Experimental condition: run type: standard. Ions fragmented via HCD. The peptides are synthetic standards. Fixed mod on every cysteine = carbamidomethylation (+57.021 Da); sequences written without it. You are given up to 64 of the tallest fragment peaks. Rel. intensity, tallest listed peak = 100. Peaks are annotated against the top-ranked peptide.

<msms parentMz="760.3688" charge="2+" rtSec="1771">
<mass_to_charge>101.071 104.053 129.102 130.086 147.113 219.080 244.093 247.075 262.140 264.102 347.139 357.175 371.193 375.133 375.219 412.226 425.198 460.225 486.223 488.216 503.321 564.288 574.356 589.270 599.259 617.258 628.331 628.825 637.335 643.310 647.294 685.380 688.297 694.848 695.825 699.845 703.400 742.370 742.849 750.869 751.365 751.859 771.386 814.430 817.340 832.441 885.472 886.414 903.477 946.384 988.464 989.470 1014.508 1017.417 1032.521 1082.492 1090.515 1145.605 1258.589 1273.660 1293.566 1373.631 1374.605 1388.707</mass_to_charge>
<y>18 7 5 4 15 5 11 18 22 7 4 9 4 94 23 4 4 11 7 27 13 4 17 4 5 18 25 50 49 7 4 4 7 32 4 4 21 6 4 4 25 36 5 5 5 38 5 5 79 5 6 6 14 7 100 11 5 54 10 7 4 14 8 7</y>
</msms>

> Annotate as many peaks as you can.
1032.521: y(9)
375.133: b(3)
903.477: y(8)
1145.605: y(10)
628.825: y(11)-NH3^2+
637.335: y(11)^2+
832.441: y(7)
751.859: parent-NH3^2+
694.848: y(12)^2+
488.216: b(4)
628.331: y(11)-H2O^2+
751.365: parent-H2O^2+
375.219: y(3)
262.140: y(2)
703.400: y(6)
617.258: b(5)
247.075: b(2)
101.071: immonium Q
574.356: y(5)
147.113: y(1)
1373.631: b(12)
1014.508: y(9)-H2O
503.321: y(4)
460.225: a(4)
244.093: int DQ
1258.589: b(11)
357.175: int DQL
104.053: immonium M
688.297: b(6)
1017.417: b(9)
1273.660: y(11)
486.223: int DQLE
814.430: y(7)-H2O
129.102: y(1)-H2O
946.384: b(8)
219.080: a(2)
885.472: y(8)-H2O
817.340: b(7)
130.086: y(1)-NH3
347.139: a(3)
371.193: int QLE

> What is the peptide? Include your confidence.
{"MDQLEAEEAKLDK": "high, 99%"}

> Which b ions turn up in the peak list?
b2, b3, b4, b5, b6, b7, b8, b9, b11 and b12.